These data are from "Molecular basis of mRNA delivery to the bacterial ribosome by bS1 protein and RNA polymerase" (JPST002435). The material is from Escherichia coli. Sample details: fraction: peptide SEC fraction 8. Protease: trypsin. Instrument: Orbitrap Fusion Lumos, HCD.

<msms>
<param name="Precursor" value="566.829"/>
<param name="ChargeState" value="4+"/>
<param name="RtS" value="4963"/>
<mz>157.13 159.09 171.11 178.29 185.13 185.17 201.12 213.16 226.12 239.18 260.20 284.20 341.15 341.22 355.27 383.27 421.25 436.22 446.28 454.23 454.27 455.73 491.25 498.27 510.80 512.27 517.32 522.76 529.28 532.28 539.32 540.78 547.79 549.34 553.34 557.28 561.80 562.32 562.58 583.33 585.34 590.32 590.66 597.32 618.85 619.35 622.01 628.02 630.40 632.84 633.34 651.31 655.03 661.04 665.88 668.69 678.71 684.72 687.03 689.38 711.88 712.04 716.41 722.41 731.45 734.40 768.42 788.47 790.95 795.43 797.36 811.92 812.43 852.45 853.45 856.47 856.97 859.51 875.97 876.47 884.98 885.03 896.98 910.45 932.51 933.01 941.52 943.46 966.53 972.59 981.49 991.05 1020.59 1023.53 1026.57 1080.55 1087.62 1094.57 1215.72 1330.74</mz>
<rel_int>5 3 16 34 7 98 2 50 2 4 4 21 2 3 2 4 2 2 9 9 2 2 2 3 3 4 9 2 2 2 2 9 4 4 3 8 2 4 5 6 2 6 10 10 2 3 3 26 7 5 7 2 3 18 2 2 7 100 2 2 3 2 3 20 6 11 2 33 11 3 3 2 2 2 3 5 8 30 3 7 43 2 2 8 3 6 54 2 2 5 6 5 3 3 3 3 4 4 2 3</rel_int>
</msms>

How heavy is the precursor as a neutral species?
The m/z less the proton mass (1.00728), all multiplied by 4, is 2263.287 Da.

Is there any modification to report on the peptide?
No modification to report.

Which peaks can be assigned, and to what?
260.20 [y2] | 446.28 [y3] | 517.32 [y4] | 630.40 [y5] | 731.45 [y6] | 788.47 [y7] | 859.51 [y8] | 972.59 [y9] | 1087.62 [y10] | 1215.72 [y11] | 1330.74 [y12] | 665.88 [y12(2+)] | 734.40 [y13(2+)] | 790.95 [y14(2+)] | 856.47 [y15(2+)] | 884.98 [y16(2+)] | 590.32 [y16(3+)] | 941.52 [y17(2+)] | 628.02 [y17(3+)] | 991.05 [y18(2+)] | 661.04 [y18(3+)] | 1026.57 [y19(2+)] | 684.72 [y19(3+)] | 722.41 [y20(3+)] | 213.16 [b2] | 284.20 [b3] | 383.27 [b4] | 421.25 [y8-18(2+)] | 875.97 [y16-18(2+)] | 932.51 [y17-18(2+)] | 933.01 [y17-17(2+)] | 185.17 [a2] | 355.27 [a4] | 562.32 [precursor-18(4+)] | 562.58 [precursor-17(4+)] | 157.13 [internal-LA-28] | 171.11 [internal-AV] | 185.13 [internal-LA] | 341.22 [internal-AVIG] | 159.09 [Imm-W] | 590.66 [y16(3+)+i] | 856.97 [y15(2+)+i] | 876.47 [y16-18(2+)+i]

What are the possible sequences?
VLAVIGMLHDKDIAGTLAWLK
Assignment confidence: confident
Lower-ranked matches: none

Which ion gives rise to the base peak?
At m/z 684.72 the ion is y19(3+), which denotes the last 19 residues (AVIGMLHDKDIAGTLAWLK), charge 3+.

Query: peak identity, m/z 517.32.
The ion at m/z 517.32 is y4, corresponding to the last 4 residues (AWLK), charge 1+.

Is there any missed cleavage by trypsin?
Cleavage did not occur after K11; the total is 1.

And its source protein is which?
Dihydrofolate synthase/folylpolyglutamate synthase (folC, P08192), residues 326 to 346.